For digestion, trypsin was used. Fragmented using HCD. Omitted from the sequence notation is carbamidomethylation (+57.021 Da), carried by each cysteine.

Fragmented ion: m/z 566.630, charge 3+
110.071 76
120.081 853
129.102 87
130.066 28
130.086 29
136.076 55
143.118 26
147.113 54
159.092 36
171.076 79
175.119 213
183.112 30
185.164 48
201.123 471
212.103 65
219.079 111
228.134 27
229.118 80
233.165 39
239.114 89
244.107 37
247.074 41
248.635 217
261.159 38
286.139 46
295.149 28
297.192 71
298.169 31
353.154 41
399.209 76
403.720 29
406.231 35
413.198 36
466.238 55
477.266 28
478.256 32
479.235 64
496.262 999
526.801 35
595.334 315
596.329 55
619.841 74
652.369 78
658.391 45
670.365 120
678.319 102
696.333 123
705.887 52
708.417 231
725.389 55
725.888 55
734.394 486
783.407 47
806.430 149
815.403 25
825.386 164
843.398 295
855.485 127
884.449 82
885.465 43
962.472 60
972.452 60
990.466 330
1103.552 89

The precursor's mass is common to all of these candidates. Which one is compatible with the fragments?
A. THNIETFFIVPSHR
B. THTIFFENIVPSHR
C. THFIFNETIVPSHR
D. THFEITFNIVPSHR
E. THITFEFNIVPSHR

Best fit: A

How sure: secure, 99%
Explained peaks:
496.262	y_4
120.081	immonium F
990.466	b_8
595.334	y_5
843.398	b_7
708.417	y_6
248.635	y_4²⁺
175.119	y_1
825.386	b_7-H2O
855.485	y_7
696.333	b_6
678.319	b_6-H2O
1103.552	b_9
239.114	b_2
110.071	immonium H
399.209	y_3
479.235	y_4-NH3
962.472	a_8
972.452	b_8-H2O
466.238	b_4
353.154	b_3
233.165	internal FI-CO
261.159	internal FI
413.198	b_7-H2O²⁺
478.256	y_4-H2O
298.169	y_5²⁺
295.149	y_2-NH3
228.134	internal NI
815.403	a_7
Likely interfering peptide: DMTMFVTASK [z=2] - y_1 147.113, b_2 247.074, y_4 406.231, y_6 652.369, y_7 783.407, y_8 884.449